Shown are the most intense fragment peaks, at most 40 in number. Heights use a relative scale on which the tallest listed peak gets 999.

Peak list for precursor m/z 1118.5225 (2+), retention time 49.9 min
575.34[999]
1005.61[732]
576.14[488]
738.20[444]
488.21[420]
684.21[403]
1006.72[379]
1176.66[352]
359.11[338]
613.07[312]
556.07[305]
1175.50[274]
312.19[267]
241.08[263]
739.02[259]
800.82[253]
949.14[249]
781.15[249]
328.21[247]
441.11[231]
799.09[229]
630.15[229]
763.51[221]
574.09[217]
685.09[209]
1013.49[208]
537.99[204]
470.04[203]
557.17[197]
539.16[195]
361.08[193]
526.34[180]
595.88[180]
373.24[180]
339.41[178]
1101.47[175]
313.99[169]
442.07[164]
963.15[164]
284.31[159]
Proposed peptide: (pyro)-QAEEDGADYVGLGPIYPTETK - possible; (pyro)-QAEEDGADYVGIGPIYPTETK - possible
Measured neutral mass: 2235.030 Da
Identified fragments for the first candidate:
m/z 575.34: y5
m/z 738.20: y6
m/z 1005.61: y9
m/z 1175.50: y11
m/z 963.15: y18++
m/z 312.19: b3
m/z 441.11: b4
m/z 556.07: b5
m/z 613.07: b6
m/z 684.21: b7
m/z 799.09: b8
m/z 359.11: y3-H2O
m/z 537.99: b5-H2O
m/z 781.15: b8-H2O
m/z 1101.47: y10-NH3 or b11-NH3
m/z 685.09: b7 isotope
m/z 739.02: y6 isotope
m/z 1006.72: y9 isotope

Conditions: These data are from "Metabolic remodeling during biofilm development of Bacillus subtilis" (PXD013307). This sample is of Bacillus subtilis subsp. subtilis NCIB 3610 = ATCC 6051 = DSM 10 origin. The sample: strain: NCIB 3610; material: pellicle biofilm cells; time: 28 h. For digestion, trypsin was used. The fragments were produced by HCD. Fragment m/z values are accurate only to about 0.5.